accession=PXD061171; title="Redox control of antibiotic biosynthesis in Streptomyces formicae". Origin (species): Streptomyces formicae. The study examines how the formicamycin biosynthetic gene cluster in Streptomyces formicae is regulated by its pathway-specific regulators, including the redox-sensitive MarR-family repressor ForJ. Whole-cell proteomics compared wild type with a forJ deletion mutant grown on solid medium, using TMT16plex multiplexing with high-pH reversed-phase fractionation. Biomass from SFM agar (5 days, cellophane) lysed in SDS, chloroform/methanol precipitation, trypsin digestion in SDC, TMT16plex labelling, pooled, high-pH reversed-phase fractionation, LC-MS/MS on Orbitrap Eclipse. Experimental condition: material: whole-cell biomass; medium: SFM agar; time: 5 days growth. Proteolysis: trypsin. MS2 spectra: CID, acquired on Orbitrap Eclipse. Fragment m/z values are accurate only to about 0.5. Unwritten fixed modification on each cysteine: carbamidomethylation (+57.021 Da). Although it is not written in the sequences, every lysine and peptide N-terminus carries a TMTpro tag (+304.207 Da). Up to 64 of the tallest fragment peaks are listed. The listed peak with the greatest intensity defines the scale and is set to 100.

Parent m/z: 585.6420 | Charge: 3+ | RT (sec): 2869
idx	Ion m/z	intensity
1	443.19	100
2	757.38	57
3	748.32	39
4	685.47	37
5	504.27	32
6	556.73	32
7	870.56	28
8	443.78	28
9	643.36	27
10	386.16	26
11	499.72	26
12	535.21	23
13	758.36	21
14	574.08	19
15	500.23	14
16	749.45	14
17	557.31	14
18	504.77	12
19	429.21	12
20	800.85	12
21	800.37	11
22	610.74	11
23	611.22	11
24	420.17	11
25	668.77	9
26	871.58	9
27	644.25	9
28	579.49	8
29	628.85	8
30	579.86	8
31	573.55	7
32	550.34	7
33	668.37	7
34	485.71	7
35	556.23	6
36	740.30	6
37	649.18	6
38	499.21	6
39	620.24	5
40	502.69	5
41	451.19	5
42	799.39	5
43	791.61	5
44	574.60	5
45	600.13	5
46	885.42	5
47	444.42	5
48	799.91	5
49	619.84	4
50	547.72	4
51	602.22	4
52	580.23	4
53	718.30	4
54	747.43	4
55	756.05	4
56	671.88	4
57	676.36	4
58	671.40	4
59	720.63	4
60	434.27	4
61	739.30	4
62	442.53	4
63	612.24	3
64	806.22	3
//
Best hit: DN[+0.9840]GGVHINSGIPNR 0.98
Modifications: deamidation on N2 | Mass error: +0.6 ppm | Explained intensity: 64% | Bond coverage: 10 of 13 | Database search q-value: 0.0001 | Measured neutral mass: 1753.904 Da
Peak assignments: {"386.16": "y3", "499.21": "y4", "556.23": "y5", "643.36": "y6", "757.38": "y7", "870.56": "y8", "504.27": "y9++", "610.74": "y12++", "668.77": "y13++", "420.17": "b1", "535.21": "b2", "649.18": "b4", "748.32": "b5", "885.42": "b6", "443.19": "b6++", "499.72": "b7++", "556.73": "b8++", "685.47": "b11++", "644.25": "y6 M+1", "749.45": "b5 M+1", "758.36": "y7 M+1", "871.58": "y8 M+1"}